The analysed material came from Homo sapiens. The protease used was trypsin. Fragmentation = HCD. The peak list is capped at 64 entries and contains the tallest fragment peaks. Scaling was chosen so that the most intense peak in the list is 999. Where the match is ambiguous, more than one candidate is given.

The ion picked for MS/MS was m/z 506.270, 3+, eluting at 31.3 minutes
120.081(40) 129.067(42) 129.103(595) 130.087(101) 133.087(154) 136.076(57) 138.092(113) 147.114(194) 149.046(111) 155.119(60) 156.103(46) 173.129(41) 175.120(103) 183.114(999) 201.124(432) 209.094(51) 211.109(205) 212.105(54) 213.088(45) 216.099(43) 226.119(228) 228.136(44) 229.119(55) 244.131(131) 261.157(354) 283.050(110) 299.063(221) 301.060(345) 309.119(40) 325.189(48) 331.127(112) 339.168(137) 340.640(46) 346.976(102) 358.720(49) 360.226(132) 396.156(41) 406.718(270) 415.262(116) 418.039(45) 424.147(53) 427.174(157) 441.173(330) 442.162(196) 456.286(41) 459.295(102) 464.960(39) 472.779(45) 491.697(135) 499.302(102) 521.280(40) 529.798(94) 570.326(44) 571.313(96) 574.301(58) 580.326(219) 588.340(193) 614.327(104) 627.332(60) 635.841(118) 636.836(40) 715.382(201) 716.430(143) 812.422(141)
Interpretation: EVQ[+0.9840]TNDLKEVVNK
Confidence in the match: weak, 50%
Competing matches: EVQTNDLKEVVNK selected as M+1 [weak, 40%]; EVQTN[+0.9840]DLKEVVNK [very weak, 5%]
Organism: Homo sapiens
Explained peaks (best match):
147.11 → y1
261.16 → y2
360.23 → y3
459.30 → y4
588.34 → y5
716.43 → y6
358.72 → y6²⁺
415.26 → y7²⁺
472.78 → y8²⁺
529.80 → y9²⁺
580.33 → y10²⁺
229.12 → b2
129.10 → y1-H2O
130.09 → y1-NH3
244.13 → y2-NH3
570.33 → y5-H2O
571.31 → y5-NH3
521.28 → y9-NH3²⁺
635.84 → y11-H2O²⁺
211.11 → b2-H2O
201.12 → a2
331.13 → int. TND
456.29 → int. KEVV